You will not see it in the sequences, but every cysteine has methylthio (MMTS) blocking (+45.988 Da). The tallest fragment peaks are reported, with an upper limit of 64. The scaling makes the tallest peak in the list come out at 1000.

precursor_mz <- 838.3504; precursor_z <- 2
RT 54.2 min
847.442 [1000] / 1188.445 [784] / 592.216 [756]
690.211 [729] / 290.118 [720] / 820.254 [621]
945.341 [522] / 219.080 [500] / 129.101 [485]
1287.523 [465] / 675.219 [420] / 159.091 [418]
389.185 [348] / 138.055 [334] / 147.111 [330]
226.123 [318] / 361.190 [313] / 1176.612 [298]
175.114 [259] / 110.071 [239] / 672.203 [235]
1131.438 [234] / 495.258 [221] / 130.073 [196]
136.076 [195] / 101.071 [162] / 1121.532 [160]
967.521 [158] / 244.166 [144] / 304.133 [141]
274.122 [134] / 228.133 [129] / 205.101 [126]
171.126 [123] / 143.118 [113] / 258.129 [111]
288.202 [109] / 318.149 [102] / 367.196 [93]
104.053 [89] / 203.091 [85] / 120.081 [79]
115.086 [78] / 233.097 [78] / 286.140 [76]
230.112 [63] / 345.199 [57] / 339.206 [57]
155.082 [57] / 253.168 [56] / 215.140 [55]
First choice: AM[+15.9949]AVVGWGDECQGYK (high)
PTMs: oxidation on M2; Elemental formula: C71H106N18O23S3; Monoisotopic mass: 1674.6840 Da; Error: +1.3 ppm; Share of listed intensity explained: 44%; Cleavages seen: 9 of 14; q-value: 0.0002; Order taken from the database: A1-M2, G8-C11, G13-Y14
Interpreted peaks: 101.071 Imm-Q, 104.053 Imm-M, 129.101 y1-H2O, 136.076 Imm-Y, 147.111 y1, 155.082 b2-CH4SO, 159.091 Imm-W, 219.080 b2, 290.118 b3, 318.149 M[+15.9949]AV internal, 361.190 a4, 367.196 y3, 389.185 b4, 495.258 y4, 945.341 y8, 1131.438 y9, 1188.445 y10, 1287.523 y11

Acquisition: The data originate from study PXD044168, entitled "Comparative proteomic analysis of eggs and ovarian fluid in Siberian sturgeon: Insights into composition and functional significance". The sample was sourced from Acipenser baerii. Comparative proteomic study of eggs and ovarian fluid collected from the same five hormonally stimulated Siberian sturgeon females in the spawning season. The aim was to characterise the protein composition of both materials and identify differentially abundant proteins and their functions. Egg proteins extracted in urea/CHAPS lysis buffer; FASP digestion with TCEP/MMTS and trypsin; Evosep One 88 min gradient on C18 AQ column; Orbitrap Exploris 480 data-dependent acquisition, top 40, HCD NCE 30%. For digestion, trypsin was used. Instrument of acquisition: Orbitrap Exploris 480.